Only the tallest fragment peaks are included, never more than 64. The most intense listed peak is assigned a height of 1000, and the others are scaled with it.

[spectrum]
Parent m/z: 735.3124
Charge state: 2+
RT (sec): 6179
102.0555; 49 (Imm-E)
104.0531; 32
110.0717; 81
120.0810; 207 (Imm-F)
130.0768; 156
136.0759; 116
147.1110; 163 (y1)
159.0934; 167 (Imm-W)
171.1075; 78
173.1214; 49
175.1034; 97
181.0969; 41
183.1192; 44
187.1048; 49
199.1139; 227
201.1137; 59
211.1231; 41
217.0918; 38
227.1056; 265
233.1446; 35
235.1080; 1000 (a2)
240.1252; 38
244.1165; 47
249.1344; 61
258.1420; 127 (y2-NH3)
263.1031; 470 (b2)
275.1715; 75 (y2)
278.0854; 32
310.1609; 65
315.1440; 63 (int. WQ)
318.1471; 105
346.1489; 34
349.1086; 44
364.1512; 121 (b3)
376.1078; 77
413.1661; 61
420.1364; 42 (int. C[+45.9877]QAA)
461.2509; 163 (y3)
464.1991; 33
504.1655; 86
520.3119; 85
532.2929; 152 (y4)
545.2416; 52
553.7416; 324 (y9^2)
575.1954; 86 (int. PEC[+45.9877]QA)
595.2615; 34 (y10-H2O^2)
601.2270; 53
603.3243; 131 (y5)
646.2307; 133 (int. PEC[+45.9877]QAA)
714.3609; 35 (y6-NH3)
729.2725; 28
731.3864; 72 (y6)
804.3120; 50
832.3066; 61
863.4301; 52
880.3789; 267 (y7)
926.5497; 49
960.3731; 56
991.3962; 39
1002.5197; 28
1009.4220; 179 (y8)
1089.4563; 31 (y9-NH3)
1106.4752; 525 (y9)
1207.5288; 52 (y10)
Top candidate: DFTPEC[+45.9877]QAAWQK (99%)
Mass error: -0.9 ppm; Explained intensity: 64%; Backbone bonds with an ion: 10 of 11; Neutral mass: 1468.610 Da; Residues the ladder does not order: D1-F2

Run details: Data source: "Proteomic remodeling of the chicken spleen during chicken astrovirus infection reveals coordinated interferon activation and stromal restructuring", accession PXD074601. Species of origin: Gallus gallus. Conditions of this sample: strain: specific-pathogen-free White Leghorn; material: spleen; time: 4 days post-infection. The peptides result from digestion with trypsin. The measurements were made on Q Exactive.